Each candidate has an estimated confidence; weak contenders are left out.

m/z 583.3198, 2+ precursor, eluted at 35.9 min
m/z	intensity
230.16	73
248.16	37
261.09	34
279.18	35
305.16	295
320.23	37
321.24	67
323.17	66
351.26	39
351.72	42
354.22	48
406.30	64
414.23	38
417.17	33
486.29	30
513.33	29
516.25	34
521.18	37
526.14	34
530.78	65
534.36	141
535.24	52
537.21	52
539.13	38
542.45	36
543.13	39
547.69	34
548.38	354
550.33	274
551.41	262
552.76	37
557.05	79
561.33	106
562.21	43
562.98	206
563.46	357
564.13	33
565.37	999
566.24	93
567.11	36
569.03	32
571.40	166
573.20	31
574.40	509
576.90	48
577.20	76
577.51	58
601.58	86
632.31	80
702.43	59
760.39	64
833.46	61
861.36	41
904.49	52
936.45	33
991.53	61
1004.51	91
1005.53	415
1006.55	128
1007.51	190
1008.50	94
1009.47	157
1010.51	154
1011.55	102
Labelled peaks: 406.30 = b1; 516.25 = b2-H2O; 534.36 = b2; 574.40 = prec-H2O²⁺; 632.31 = y6; 702.43 = b4; 760.39 = y7; 833.46 = b5; 904.49 = b6; 991.53 = b7
Putative peptide: (+304.21)-TQPAMASR, strong, 90%
Bond coverage: 6 of 7
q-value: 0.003
Protein match: Phenylpropionate dioxygenase-related ring-hydroxylating dioxygenase, large terminal subunit (KY5_1142, A0A291Q322)
Taxon: Streptomyces formicae
Measured neutral mass: 1164.625 Da
Order not fixed by the main ion series: P3-A4

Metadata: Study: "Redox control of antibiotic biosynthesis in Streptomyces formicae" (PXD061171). The sample originates from Streptomyces formicae. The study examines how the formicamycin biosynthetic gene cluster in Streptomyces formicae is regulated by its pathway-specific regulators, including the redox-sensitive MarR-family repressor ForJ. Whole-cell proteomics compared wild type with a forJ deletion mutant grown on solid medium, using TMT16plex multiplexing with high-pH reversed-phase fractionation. The peptides result from digestion with trypsin. MS instrument: Orbitrap Eclipse | fragmentation: CID. Fragments were measured at unit resolution, so match them within 0.5 m/z.